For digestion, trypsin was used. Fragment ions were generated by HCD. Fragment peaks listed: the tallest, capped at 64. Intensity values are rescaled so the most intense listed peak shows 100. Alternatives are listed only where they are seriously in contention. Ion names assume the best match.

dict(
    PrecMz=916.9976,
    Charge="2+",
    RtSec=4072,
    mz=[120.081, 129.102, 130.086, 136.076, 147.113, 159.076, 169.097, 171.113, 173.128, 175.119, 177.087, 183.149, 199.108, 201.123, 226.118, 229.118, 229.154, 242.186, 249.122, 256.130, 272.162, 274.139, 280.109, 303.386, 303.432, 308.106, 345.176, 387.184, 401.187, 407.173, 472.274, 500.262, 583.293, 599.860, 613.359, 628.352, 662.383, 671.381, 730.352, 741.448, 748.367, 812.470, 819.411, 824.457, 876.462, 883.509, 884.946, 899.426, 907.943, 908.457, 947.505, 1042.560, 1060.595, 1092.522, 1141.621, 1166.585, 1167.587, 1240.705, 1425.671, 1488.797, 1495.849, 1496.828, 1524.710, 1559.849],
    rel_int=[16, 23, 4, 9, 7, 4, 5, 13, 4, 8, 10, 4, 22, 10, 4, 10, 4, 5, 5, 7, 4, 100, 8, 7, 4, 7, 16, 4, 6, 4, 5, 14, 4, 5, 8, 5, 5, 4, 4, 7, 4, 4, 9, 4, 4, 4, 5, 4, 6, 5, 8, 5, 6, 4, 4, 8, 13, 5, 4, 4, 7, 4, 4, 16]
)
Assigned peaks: 177.087 is y2 +TG, 274.139 is y3 +P, 345.176 is y4 +A, 1092.522 is y11, 229.118 is b2 +VE, 387.184 is b4 +TG, 500.262 is b5 +I, 613.359 is b6 +L, 741.448 is b7 +K, 1042.560 is b10 +PGM[Oxidation], 1141.621 is b11 +V, 1240.705 is b12 +V, 671.381 is b13²⁺ +T, 1488.797 is b14 +F, 1559.849 is b15 +A, 159.076 is y2-H2O, 256.130 is y3-H2O, 662.383 is b13-H2O²⁺, 1495.849 is b15-CH4SO, 201.123 is a2, 472.274 is a5, 169.097 is int AP, 171.113 is int GI, 199.108 is int PT, 242.186 is int LK, 249.122 is int TF, 272.162 is int TGI, 401.187 is int PGM[Oxidation]V, 120.081 is F immonium
Match: VETGILKPGM[Oxidation]VVTFAPTG
Estimated probability: 70%
Also possible: VETGILKP[Oxidation]GMVVTFAPTG, 30%
Too few site-determining ions to place the modification firmly.
Measured neutral mass: 1831.981 Da